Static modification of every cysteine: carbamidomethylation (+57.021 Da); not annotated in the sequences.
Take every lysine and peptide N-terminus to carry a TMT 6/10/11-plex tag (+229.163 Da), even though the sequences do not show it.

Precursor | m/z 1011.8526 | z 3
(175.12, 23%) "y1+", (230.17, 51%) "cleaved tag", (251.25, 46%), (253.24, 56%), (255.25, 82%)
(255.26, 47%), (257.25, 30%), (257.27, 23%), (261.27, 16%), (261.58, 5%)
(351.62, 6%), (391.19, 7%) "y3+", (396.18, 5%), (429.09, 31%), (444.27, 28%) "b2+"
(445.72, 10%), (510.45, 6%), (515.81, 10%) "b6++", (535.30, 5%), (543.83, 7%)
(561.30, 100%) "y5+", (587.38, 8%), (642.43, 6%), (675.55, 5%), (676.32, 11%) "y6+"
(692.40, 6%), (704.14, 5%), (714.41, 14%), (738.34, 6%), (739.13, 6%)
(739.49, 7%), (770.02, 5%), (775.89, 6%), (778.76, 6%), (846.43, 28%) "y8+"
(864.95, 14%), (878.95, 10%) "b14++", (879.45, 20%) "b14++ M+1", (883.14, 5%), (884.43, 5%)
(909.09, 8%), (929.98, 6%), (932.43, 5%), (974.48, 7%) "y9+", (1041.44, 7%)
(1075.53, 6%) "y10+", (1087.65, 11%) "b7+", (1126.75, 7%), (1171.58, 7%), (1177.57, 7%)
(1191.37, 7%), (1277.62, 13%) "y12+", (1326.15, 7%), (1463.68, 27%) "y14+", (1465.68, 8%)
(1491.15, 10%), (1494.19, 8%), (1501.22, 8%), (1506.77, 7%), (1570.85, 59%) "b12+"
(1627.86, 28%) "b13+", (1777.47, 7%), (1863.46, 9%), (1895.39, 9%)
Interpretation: VDKGTAGLN(-nh3)GTDGETTTQGLDGLSER - 70%; something unlisted - 30%

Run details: Species sampled: Cyprinodon variegatus. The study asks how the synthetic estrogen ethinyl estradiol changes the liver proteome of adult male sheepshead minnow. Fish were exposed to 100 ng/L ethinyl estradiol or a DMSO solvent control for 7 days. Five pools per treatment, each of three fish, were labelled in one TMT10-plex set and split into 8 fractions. Recorded for this sample: run type: fraction series; material: liver; sex: male; TMT mix: 5 ethinyl estradiol 100 ng/L pools and 5 solvent control (DMSO) pools; time: 7 days exposure. The digesting enzyme was trypsin. Source instrument: LTQ Orbitrap Elite.